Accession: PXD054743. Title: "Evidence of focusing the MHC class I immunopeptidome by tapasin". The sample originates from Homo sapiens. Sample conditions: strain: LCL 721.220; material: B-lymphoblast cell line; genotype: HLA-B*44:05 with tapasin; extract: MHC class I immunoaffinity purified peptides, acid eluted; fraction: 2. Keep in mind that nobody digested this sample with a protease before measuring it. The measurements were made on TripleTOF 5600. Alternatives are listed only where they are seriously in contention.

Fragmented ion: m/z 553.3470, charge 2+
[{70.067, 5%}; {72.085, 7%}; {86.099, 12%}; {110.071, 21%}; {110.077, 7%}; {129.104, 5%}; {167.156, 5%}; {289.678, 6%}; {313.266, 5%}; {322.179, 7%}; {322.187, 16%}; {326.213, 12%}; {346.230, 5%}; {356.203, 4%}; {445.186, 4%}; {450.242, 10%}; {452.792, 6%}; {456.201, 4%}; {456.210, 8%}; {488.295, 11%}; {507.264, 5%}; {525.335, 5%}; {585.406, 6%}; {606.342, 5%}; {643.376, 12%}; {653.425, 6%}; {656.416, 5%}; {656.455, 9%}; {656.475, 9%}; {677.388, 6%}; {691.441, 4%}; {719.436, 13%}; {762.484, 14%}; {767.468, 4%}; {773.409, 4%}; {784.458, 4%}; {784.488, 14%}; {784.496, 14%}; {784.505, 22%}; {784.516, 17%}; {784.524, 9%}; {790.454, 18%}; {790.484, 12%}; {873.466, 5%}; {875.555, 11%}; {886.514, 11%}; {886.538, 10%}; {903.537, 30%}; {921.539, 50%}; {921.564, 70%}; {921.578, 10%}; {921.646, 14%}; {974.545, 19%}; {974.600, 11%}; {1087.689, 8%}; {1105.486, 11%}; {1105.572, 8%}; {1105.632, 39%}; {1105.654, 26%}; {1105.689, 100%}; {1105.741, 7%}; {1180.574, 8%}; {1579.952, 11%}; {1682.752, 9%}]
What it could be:
1. ALHQARLLAL, probability 0.99
PTMs: none
Monoisotopic mass: 1104.6768 Da
Precursor error: +2.4 ppm
Bond coverage: 8 of 9
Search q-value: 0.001
Taxon: Homo sapiens
Measured neutral mass: 1104.679 Da
Residues the ladder does not order: A1-L2
Fragment ions:
imm(L/I) 86.099
imm(H) 110.071
b(3)+ 322.187
int(QAR) 356.203
b(4)+ 450.242
y(5)+ 585.406
y(6)+ 656.455
b(6)+ 677.388
y(7)-NH3+ 767.468
y(7)+ 784.505
b(7)+ 790.454
a(8)+ 875.555
b(8)-NH3+ 886.514
b(8)+ 903.537
y(8)+ 921.564
b(9)+ 974.600
precursor+ 1105.689